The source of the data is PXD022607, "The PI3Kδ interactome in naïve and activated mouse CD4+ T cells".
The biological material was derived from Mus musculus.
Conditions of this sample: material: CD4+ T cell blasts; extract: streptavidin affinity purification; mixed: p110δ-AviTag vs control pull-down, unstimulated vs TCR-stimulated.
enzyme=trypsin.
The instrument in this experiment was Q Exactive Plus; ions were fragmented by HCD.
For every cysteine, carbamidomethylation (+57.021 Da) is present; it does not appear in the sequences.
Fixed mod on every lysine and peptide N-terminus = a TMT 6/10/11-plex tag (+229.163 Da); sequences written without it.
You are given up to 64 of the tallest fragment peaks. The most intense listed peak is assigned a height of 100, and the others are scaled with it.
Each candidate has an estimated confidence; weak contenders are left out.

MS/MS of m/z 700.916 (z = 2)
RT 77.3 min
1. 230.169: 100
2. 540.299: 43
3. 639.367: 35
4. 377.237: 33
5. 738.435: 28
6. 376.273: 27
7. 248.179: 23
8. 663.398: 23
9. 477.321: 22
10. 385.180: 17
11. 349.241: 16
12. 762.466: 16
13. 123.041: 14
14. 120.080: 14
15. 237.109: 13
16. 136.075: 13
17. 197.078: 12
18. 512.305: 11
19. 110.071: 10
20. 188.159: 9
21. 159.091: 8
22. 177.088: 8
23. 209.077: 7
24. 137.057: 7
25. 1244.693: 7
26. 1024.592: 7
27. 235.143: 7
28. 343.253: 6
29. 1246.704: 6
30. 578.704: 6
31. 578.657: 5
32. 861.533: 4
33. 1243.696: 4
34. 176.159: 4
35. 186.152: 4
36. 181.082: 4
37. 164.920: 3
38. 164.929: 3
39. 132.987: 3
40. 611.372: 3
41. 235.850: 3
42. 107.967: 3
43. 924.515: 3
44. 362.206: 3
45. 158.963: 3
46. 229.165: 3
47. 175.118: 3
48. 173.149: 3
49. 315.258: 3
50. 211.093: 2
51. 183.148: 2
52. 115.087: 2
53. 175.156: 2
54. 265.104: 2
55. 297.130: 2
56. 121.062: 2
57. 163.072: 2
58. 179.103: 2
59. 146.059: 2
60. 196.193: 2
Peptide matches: {"FYVVWTK": "confident"}
Elemental formula: C65[13C]8H107N11[15N]2O14
Calculated monoisotopic mass: 1399.8270 Da
Share of listed intensity explained: 65%
Bonds covered: 6 of 6
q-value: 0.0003
Measured neutral mass: 1399.817 Da
Explained peaks:
230.169 whole tag
540.299 b2
639.367 b3
377.237 b1
738.435 b4
376.273 y1
663.398 y3
477.321 y2
349.241 a1
762.466 y4
120.080 Imm-F
136.075 Imm-Y
512.305 a2
159.091 Imm-W
1024.592 y6
861.533 y5
611.372 a3
924.515 b5
362.206 int(YVV)